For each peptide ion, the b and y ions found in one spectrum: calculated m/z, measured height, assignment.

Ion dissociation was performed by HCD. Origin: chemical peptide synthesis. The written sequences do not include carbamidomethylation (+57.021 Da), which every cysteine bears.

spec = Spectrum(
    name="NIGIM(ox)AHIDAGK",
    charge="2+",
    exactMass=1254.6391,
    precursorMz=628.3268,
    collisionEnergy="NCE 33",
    masses=[147.113,204.134,228.134,275.171,285.156,390.198,398.240,429.711,486.253,503.282,514.763,571.305,640.341,711.378,753.371,858.414,971.498,981.482,1028.519,1052.519],
    heights=[24,18,72,33,39,21,5,14,8,15,37,18,27,32,8,40,17,9,100,5],
    assignment=["y1+","y2+","b2+","y3+","b3+","y4+","b4+","y8++","y9++","y5+","y10++","y11++","y6+","y7+","b7+","y8+","y9+","b9+","y10+","b10+"]
)

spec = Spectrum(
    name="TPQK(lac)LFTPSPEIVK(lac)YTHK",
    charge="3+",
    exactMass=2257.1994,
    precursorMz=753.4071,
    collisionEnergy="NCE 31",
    masses=[147.113,199.108,284.172,327.166,385.219,444.745,480.779,493.271,527.282,545.301,548.283,585.314,593.827,637.343,640.366,649.835,685.869,706.377,736.393,748.399,787.435,809.927,847.467,888.483,960.551,1072.567,1089.594,1186.647,1273.679,1298.663,1370.731,1411.747,1471.779,1510.815],
    heights=[62,27,20,7,49,12,17,7,35,33,41,4,98,21,49,10,23,6,36,52,100,1,62,42,42,19,40,35,3,3,22,1,2,1],
    assignment=["y1+","b2+","y2+","b3+","y3+","b7++","y7++","b8++","b4+","y8++","y4+","b10++","y9++","y10++","b5+","b11++","y11++","b12++","y12++","y5+","b6+","y13++","y6+","b7+","y7+","b9+","y8+","y9+","y10+","b11+","y11+","b12+","y12+","b13+"]
)

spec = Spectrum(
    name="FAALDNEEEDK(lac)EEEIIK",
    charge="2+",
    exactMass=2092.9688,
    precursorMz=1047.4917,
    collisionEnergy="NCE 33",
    masses=[147.113,219.113,260.197,290.150,373.281,403.234,502.324,518.261,631.366,760.409,761.346,960.525,1075.552,1204.594,1333.637,1462.680,1576.722,1691.749,1804.833],
    heights=[21,100,22,78,15,3,17,5,17,19,3,19,19,24,25,12,8,15,3],
    assignment=["y1+","b2+","y2+","b3+","y3+","b4+","y4+","b5+","y5+","y6+","b7+","y7+","y8+","y9+","y10+","y11+","y12+","y13+","y14+"]
)

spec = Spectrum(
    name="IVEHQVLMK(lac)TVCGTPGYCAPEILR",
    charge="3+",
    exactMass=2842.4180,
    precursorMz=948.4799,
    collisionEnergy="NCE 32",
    masses=[175.119,213.160,240.134,288.203,304.164,314.195,342.202,401.287,475.760,479.261,530.330,539.771,575.818,607.320,626.342,627.382,667.332,675.876,698.420,706.388,819.472,950.513,1078.535,1150.629,1251.677,1333.657,1365.674,1567.797],
    heights=[49,8,7,29,10,2,13,11,6,11,3,14,19,53,21,100,7,6,32,73,85,69,23,53,8,8,2,16],
    assignment=["y1+","b2+","b4++","y2+","b5++","y5++","b3+","y3+","b8++","b4+","y4+","y9++","b9++","b5+","b10++","y5+","y12++","b11++","y6+","b6+","b7+","b8+","y9+","b9+","b10+","y12+","y23++","b13+"]
)

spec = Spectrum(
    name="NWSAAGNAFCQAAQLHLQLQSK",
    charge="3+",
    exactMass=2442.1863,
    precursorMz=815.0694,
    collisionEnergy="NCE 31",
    masses=[147.113,234.145,301.130,362.203,388.162,475.287,483.790,530.236,547.819,587.257,603.346,682.886,701.300,716.430,762.901,772.337,836.435,853.489,871.954,928.975,957.486,966.573,984.960,993.005,1028.523,1072.039,1094.632,1165.669,1236.706,1278.532,1364.765,1524.795,1671.864],
    heights=[30,24,100,21,15,28,1,10,4,6,20,3,14,23,8,2,39,29,13,14,33,21,15,27,18,31,28,28,25,1,6,22,9],
    assignment=["y1+","y2+","b2+","y3+","b3+","y4+","y8++","b5+","y9++","b6+","y5+","y12++","b7+","y6+","y13++","b8+","y14++","y7+","y15++","y16++","y17++","y8+","b18++","y18++","y19++","y20++","y9+","y10+","y11+","b12+","y12+","y13+","y14+"]
)